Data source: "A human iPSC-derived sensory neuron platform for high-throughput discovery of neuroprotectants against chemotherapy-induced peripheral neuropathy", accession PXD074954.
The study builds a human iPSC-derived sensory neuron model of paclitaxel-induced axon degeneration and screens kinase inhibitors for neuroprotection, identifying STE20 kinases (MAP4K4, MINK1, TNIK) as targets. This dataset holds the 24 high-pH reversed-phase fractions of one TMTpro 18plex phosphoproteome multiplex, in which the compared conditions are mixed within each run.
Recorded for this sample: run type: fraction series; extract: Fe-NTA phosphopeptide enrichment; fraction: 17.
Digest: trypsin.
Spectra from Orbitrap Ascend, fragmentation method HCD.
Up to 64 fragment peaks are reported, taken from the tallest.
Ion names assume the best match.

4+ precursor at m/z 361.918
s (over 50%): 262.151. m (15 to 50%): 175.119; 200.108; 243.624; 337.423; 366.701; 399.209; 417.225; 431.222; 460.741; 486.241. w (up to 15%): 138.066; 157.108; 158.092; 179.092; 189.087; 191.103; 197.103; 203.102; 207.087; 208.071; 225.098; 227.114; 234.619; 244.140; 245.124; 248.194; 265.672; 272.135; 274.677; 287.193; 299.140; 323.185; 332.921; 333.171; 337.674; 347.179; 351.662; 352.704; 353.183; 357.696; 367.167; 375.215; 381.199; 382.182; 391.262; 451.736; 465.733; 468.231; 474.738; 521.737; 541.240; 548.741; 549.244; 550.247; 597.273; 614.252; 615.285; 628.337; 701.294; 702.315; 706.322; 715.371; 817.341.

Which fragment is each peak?
y1-H2O 157.108, y1-NH3 158.092, y1 175.119, y3-H2O 2+ 191.103, internal-SH-CO 197.103, y3 2+ 200.108, internal-SH-H2O 207.087, internal-SH 225.098, y4-H2O 2+ 234.619, y4 2+ 243.624, y2-H2O 244.140, y2-NH3 245.124, y2 262.151, b2-H3PO4 2+ 265.672, internal-RD 272.135, y5-H2O 2+ 299.140, b3-H3PO4 2+ 323.185, p-H3PO4 4+ 337.423, p-H3PO4 4+ iso1 337.674, y6 2+ 351.662, b4-H3PO4 2+ 366.701, y3-H2O 381.199, y3-NH3 382.182, y3 399.209, b5-H3PO4 2+ 431.222, y4-H2O 468.231, b6-H3PO4 2+ 474.738, y4 486.241, y5-H2O 597.273, y5 615.285, y6 702.315, y7 817.341

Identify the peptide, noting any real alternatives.
1. [TMTpro]-S[Phospho]RDSESHSR	secure, 99%

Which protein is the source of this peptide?
Scaffold attachment factor B1 (SAFB, Q15424), residues 614 to 622.

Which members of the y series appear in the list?
y1, y2, y3, y4, y5, y6 and y7.